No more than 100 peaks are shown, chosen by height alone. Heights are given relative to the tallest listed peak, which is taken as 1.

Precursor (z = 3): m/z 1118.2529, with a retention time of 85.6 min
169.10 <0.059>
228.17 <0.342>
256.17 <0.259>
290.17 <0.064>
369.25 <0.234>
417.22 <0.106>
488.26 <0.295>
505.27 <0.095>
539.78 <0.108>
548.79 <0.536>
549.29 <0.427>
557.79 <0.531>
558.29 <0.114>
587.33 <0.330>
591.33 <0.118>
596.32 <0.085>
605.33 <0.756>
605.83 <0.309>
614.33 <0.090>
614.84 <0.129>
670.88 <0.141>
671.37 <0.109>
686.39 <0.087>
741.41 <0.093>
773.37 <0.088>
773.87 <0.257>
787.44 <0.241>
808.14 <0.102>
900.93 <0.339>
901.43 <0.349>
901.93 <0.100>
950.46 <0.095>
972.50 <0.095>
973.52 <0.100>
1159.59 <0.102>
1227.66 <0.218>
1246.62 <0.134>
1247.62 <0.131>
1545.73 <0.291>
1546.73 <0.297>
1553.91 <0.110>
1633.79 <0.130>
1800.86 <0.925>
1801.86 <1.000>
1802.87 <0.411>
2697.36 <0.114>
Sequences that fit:
1. (cam)-VVIKEDGTQSLIIVPASPSDSGEWTVVAQNR (75%)
2. another sequence or form (25%)
Neutral mass: 3351.737 Da
Labelled peaks: 417.22 is y3 | 488.26 is y4 | 587.33 is y5 | 686.39 is y6 | 787.44 is y7 | 973.52 is y8 | 1159.59 is y10 | 1246.62 is y11 | 1545.73 is y14 | 773.37 is y14++ | 1800.86 is y17 | 900.93 is y17++ | 950.46 is y18++ | 256.17 is b2 | 369.25 is b3 | 741.41 is b6 | 557.79 is b10++ | 1227.66 is b11 | 614.33 is b11++ | 670.88 is b12++ | 505.27 is b9-H2O++ | 548.79 is b10-H2O++ | 605.33 is b11-H2O++ | 228.17 is a2 | 169.10 is int PA | 549.29 is b10-H2O++ M+1 | 558.29 is b10++ M+1 | 605.83 is b11-H2O++ M+1 | 614.84 is b11++ M+1 | 671.37 is b12++ M+1 | 901.43 is y17++ M+1 | 901.93 is y17++ M+2 | 1247.62 is y11 M+1 | 1546.73 is y14 M+1 | 1801.86 is y17 M+1 | 1802.87 is y17 M+2

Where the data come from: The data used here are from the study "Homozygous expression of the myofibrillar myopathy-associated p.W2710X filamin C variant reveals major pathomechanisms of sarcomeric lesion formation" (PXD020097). This sample is of Mus musculus origin. Sample details: material: soleus muscle fiber sarcoplasm, laser-microdissected; extract: tryptic digest. Peptides were produced with trypsin as the protease. For these measurements the instrument was Q Exactive.